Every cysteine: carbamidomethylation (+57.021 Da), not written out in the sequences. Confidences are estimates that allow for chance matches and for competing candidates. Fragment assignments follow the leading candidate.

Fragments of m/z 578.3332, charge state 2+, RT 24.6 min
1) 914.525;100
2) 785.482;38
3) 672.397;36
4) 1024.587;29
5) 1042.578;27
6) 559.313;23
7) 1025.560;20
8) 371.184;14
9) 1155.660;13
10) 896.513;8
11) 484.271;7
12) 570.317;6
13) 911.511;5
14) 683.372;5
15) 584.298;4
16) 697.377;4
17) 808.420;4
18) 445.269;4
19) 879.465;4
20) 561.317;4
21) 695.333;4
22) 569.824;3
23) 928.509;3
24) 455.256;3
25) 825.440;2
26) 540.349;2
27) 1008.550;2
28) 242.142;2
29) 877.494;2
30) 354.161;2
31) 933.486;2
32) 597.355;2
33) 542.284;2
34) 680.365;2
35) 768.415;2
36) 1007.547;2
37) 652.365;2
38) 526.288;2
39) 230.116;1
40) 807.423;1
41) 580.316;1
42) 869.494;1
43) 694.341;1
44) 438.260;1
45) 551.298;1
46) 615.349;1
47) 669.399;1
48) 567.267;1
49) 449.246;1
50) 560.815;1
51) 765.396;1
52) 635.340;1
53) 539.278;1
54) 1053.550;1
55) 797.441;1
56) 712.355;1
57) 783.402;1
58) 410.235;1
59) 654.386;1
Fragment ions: b3-NH3 = 354.161, b3 = 371.184, y4 = 445.269, y8-NH3++ = 449.246, LINN internal = 455.256, b4 = 484.271, y5-NH3 = 542.284, y5 = 559.313, prec-NH3++ = 569.824, b5 = 597.355, y6 = 672.397, y7 = 785.482, a7 = 797.441, b7-H2O = 807.423, b7-NH3 = 808.420, b7 = 825.440, y8-H2O = 896.513, y8 = 914.525, y9-NH3 = 1025.560, y9 = 1042.578, prec = 1155.660
Possible sequences:
1) IQELINNIAK (confidence 0.99)
Formula: C51H90N14O16 | Calculated mass: 1154.6659 Da | Observed mass: 1154.652 Da | Peptide ends: one end was not made by the enzyme

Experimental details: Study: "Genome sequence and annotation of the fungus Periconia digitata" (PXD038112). Sample organism: Periconia digitata. Recorded for this sample: strain: Y3 (CNCM I-4278); material: mycelium. Proteins were digested with trypsin. Source instrument: timsTOF Pro.